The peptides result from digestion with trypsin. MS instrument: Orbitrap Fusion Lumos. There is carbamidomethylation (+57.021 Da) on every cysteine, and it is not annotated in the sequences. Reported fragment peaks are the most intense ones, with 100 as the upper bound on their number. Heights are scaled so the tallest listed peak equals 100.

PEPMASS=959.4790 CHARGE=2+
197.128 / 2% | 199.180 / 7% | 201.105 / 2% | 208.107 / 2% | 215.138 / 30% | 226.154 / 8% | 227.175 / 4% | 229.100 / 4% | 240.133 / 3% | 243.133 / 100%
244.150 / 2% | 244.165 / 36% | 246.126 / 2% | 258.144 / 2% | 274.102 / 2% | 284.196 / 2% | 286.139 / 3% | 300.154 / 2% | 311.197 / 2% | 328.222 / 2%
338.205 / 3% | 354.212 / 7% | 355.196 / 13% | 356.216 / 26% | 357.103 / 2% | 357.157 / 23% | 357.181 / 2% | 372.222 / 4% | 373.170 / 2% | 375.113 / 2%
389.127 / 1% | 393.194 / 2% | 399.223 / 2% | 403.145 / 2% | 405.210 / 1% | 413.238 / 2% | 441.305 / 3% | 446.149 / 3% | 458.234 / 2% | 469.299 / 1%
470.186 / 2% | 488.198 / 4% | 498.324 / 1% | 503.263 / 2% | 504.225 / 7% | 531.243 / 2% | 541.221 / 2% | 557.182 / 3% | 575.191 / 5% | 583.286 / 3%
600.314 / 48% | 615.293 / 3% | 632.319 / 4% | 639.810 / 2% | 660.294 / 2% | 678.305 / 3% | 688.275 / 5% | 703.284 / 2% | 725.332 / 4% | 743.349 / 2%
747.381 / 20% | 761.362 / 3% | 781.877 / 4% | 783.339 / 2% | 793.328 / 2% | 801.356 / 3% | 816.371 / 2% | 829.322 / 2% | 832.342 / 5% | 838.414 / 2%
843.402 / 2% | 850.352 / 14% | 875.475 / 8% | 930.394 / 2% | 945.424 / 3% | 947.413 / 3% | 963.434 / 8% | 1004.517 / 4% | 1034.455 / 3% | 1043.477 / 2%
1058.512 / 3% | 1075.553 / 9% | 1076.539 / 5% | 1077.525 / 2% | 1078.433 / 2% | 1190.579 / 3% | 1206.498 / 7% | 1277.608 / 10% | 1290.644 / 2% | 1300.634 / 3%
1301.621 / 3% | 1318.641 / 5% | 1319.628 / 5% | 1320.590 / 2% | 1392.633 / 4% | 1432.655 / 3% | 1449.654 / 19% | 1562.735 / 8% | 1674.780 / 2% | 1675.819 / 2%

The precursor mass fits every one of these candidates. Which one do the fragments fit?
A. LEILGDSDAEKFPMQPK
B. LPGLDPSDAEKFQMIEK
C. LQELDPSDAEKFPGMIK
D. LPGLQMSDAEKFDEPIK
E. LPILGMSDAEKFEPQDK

Candidate A, LEILGDSDAEKFPMQPK.

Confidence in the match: 0.99
Peak identities: 199.180 = internal-IL-CO | 201.105 = internal-PM-CO | 215.138 = a_2 | 226.154 = y_2-H2O | 227.175 = internal-IL | 229.100 = internal-PM | 240.133 = internal-EK-H2O | 243.133 = b_2 | 244.165 = y_2 | 258.144 = internal-EK | 274.102 = internal-SDA | 284.196 = internal-ILG | 286.139 = internal-LGD | 328.222 = a_3 | 338.205 = b_3-H2O | 354.212 = y_3-H2O | 355.196 = y_3-NH3 | 356.216 = b_3 | 357.157 = internal-PMQ | 372.222 = y_3 | 373.170 = internal-LGDS | 375.113 = internal-GDSD | 389.127 = internal-DSDA | 399.223 = internal-ILGD | 403.145 = internal-SDAE | 405.210 = internal-EKF | 413.238 = internal-EILG | 441.305 = a_4 | 469.299 = b_4 | 503.263 = y_4 | 504.225 = internal-FPMQ | 583.286 = y_5-NH3 | 600.314 = y_5 | 725.332 = y_13++ | 747.381 = y_6 | 781.877 = y_14++ | 838.414 = y_15++ | 843.402 = b_8 | 875.475 = y_7 | 1004.517 = y_8 | 1043.477 = b_10 | 1058.512 = y_9-NH3 | 1075.553 = y_9 | 1190.579 = y_10 | 1277.608 = y_11 | 1290.644 = a_12 | 1300.634 = b_12-H2O | 1301.621 = b_12-NH3 | 1318.641 = b_12 | 1392.633 = y_12 | 1449.654 = y_13 | 1562.735 = y_14 | 1674.780 = b_15 | 1675.819 = y_15